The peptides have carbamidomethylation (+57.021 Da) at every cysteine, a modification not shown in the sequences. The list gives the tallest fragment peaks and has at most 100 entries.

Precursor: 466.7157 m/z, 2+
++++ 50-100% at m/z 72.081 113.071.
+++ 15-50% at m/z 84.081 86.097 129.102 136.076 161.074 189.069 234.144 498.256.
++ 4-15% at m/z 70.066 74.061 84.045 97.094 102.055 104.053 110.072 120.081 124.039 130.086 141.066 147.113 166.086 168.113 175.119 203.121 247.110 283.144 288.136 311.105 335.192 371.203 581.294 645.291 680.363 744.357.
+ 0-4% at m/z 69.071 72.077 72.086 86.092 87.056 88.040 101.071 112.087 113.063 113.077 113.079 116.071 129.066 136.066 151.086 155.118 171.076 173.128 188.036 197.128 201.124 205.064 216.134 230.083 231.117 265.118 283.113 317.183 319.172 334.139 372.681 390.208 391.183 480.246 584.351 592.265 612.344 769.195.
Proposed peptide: GMVM(ox)YTSK - 0.99
Molecular formula: C39H65N9O13S2
Monoisotopic mass: 931.4143 Da
Error: +2.7 ppm
Intensity explained: 55%
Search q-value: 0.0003
Neutral mass: 931.417 Da
Residues the ladder does not order: G1-M2
Fragment matches: y1 147.113; y2 234.144; y3 335.192; y4 498.256; y5 645.291; y6 744.357; y6(2+) 372.681; b2 189.069; b3 288.136; y1-H2O 129.102; y1-NH3 130.086; y2-H2O 216.134; y3-H2O 317.183; y4-H2O 480.246; y5-CH4SO 581.294; y6-CH4SO 680.363; a2 161.074; internal-MV-CO 203.121; internal-MV 231.117; internal-VM(ox) 247.110; internal-YT 265.118; internal-M(ox)Y-CO 283.113; internal-M(ox)Y 311.105; Imm-V 72.081; Imm-T 74.061; Imm-K-NH3 84.081; Imm-M 104.053; Imm-Y 136.076

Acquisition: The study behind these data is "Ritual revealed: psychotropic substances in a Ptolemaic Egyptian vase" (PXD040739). Sample conditions: material: archaeological vase residue (pulverized pottery); extract: SDS digest with trypsin (S-Trap). Proteins were cut into peptides with trypsin. For these measurements the instrument was Q Exactive Plus and fragmentation was done by HCD.